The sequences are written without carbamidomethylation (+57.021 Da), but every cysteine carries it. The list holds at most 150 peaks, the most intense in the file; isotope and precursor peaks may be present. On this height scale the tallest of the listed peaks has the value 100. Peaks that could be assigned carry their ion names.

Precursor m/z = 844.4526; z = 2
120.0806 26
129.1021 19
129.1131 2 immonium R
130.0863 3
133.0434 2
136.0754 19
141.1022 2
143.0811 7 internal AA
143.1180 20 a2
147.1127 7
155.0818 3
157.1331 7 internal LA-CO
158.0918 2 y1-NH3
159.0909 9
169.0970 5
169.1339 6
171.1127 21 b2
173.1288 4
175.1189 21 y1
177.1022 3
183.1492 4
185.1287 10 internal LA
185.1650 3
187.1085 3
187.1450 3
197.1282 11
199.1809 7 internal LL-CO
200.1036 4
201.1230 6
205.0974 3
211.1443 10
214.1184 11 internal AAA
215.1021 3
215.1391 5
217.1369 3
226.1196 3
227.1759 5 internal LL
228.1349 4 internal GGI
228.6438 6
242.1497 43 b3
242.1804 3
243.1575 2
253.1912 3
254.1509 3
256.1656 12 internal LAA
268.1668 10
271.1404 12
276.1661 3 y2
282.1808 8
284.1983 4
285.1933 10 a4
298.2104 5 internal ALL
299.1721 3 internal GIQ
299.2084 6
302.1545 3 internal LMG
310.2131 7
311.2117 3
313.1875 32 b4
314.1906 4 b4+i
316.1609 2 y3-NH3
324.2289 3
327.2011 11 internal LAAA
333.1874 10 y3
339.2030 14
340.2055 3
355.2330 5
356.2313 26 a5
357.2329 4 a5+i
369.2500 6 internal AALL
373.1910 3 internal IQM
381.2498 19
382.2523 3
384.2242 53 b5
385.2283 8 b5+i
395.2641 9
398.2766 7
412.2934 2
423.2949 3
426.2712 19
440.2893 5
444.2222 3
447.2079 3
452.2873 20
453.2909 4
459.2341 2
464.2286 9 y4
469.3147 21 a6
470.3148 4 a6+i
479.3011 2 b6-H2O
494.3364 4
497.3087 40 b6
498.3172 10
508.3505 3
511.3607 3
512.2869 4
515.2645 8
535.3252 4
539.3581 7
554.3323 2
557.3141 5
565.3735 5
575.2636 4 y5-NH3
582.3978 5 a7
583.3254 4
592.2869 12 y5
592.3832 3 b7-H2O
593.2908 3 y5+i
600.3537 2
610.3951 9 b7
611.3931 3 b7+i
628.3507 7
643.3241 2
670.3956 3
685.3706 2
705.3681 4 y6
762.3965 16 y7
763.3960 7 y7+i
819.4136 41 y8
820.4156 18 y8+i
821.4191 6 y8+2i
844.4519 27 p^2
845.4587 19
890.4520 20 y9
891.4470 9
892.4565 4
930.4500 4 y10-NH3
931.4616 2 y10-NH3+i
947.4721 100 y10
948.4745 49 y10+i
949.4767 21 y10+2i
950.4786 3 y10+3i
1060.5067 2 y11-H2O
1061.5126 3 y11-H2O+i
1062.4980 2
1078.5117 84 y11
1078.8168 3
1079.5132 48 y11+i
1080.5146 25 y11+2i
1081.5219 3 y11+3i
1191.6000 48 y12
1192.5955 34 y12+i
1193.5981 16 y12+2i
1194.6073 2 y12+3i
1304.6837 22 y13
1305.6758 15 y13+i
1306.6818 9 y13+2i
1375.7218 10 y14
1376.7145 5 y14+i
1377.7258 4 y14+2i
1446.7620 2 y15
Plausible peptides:
1. GLAAALLMGAGGIQMGTR (prob. 0.99)
Modified residues: none | Formula: C71H126N22O21S2 | Mass error: -0.2 ppm | Share of listed intensity explained: 70% | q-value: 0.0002 | Order taken from the database: G1-L2

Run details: Peptides were generated by digestion with trypsin. Data were collected with HCD fragmentation on Q Exactive HF.